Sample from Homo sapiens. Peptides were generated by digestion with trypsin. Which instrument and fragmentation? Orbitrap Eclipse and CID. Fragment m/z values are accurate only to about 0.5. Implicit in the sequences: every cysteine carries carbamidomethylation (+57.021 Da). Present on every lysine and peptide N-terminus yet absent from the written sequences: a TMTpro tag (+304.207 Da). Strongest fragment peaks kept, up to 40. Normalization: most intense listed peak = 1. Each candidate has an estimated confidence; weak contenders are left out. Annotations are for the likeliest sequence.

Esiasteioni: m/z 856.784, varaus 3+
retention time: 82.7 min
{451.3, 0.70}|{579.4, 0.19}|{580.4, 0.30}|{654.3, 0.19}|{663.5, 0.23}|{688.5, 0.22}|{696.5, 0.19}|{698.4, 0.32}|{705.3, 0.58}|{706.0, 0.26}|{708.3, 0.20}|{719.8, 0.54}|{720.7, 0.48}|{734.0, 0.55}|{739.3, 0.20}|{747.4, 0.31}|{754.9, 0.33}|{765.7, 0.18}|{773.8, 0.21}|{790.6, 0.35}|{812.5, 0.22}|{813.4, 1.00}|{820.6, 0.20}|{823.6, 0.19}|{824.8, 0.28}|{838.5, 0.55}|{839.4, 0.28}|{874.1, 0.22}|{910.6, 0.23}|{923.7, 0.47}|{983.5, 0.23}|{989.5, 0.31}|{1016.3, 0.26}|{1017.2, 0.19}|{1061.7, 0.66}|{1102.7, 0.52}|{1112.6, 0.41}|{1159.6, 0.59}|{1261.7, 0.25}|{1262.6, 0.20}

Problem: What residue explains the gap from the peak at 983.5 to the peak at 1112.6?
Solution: The difference is 129.1, which corresponds to glutamate (E), residue mass 129.0.

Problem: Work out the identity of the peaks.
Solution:
451.3	y1
579.4	y2
739.3	y3
983.5	y5
1112.6	y6
705.3	y9++
734.0	y10++
790.6	y11++
747.4	b4
989.5	b6
1102.7	b7
1159.6	b8
580.4	b8++
696.5	y9-H2O++
663.5	b10-H2O++

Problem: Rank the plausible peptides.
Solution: DDVLLELGPSIEEDCQK, 0.99

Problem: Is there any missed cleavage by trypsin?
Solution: Missed sites: 0.

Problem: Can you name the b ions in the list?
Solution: b4, b6, b7 and b8.

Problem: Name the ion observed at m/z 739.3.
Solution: Assignment for m/z 739.3: y3, i.e. the last 3 residues (CQK), charge 1+.

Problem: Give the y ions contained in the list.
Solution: y1, y2, y3, y5, y6, y9, y10 and y11.